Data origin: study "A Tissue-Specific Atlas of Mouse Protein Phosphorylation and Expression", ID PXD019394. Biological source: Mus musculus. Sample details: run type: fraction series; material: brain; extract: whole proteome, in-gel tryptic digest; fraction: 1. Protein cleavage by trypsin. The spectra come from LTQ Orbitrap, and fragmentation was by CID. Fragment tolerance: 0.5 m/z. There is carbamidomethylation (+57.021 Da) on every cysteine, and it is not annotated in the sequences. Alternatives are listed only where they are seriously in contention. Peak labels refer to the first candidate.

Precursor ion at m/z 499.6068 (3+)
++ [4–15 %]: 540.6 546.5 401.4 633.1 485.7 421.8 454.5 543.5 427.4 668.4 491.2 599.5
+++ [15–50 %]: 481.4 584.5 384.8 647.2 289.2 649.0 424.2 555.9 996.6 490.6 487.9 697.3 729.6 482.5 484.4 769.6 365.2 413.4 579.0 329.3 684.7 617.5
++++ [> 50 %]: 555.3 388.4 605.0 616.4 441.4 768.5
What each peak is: y2 +NR at 289.2 | y3 +V at 388.4 | y5 +DL at 616.4 | y6 +L at 729.6 | y12(2+) at 649.0 | b3 +AEQ at 329.3 | b7 at 697.3 | b8 +A at 768.5 | b8(2+) at 384.8 | b9(2+) +L at 441.4 | b10 +D at 996.6 | b11(2+) +L at 555.3 | b12(2+) +V at 605.0 | b11-H2O(2+) at 546.5 | y5 iso1 at 617.5 | b8 iso1 at 769.6
Possible identities:
- AEQPSALALDLVNR | 0.99
Molecular formula: C64H109N19O22
Calculated monoisotopic mass: 1495.7995 Da
Intensity explained: 60%
Bond coverage: 8 of 13
Precursor neutral mass: 1495.799 Da
Stretches of unproven order: A1-E2, P4-L7, N13-R14